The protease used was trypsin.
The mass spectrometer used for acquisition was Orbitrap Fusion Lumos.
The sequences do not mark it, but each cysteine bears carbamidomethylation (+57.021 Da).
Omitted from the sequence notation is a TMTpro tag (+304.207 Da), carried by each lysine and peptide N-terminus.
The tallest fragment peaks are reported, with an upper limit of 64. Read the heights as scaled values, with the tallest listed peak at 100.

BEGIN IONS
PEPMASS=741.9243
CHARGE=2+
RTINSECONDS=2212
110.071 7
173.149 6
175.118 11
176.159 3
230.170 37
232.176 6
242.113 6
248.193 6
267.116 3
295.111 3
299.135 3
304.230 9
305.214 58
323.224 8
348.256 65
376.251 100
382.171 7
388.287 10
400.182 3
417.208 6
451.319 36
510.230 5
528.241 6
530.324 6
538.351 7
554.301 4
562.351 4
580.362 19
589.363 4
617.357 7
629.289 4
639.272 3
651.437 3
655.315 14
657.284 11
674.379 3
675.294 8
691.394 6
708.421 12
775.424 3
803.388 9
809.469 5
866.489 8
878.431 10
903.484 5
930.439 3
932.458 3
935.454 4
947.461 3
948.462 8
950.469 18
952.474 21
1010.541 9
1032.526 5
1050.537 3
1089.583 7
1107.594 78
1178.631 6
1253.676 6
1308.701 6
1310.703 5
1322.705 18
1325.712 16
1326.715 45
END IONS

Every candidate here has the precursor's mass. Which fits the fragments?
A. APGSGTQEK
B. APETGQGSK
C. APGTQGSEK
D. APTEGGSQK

A - APGSGTQEK.

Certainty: near certain
Ion assignments: 451.319: y1; 580.362: y2; 708.421: y3; 809.469: y4; 866.489: y5; 1010.541: y7; 1107.594: y8; 554.301: y8++; 376.251: b1; 530.324: b3; 617.357: b4; 674.379: b5; 775.424: b6; 903.484: b7; 1032.526: b8; 562.351: y2-H2O; 691.394: y3-NH3; 1089.583: y8-H2O; 348.256: a1; 589.363: a4; 242.113: int(PGS); 299.135: int(PGSG); 400.182: int(PGSGT); 528.241: int(PGSGTQ); 305.214: whole tag